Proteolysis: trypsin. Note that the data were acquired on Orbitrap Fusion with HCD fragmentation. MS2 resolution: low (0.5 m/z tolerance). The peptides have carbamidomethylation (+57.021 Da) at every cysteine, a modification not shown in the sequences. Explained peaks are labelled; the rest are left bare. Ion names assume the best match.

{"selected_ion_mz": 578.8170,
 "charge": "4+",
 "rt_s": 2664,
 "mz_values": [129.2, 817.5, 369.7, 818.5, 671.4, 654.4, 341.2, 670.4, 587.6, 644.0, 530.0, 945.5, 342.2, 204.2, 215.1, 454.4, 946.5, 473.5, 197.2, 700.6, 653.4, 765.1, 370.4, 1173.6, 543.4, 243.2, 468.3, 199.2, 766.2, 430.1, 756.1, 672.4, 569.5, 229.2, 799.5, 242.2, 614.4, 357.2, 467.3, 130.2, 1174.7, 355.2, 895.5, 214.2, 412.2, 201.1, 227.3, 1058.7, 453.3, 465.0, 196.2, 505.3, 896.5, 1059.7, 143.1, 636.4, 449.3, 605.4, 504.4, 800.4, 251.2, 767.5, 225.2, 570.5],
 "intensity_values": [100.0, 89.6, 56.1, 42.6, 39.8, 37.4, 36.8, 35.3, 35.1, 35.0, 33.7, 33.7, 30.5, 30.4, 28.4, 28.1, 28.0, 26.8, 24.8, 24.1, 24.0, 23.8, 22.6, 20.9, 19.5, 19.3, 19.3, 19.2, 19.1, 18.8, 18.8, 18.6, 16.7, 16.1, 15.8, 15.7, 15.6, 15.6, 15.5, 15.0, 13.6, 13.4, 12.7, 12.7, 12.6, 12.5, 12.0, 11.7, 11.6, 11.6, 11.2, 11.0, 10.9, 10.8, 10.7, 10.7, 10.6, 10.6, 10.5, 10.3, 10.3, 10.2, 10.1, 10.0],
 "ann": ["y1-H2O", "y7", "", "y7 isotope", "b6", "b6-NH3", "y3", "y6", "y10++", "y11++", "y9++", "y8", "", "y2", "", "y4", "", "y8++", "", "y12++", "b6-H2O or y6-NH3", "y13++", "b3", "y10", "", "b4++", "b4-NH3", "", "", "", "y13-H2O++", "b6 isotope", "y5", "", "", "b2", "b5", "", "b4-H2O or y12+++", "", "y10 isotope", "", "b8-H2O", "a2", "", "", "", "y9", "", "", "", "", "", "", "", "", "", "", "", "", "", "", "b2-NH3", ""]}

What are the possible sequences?
1. QIKDEGIELIDLKFTDLHGK (confidence 0.99)

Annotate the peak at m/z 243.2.
Peak m/z 243.2 -> b4++: the first 4 residues (QIKD), charge 2+.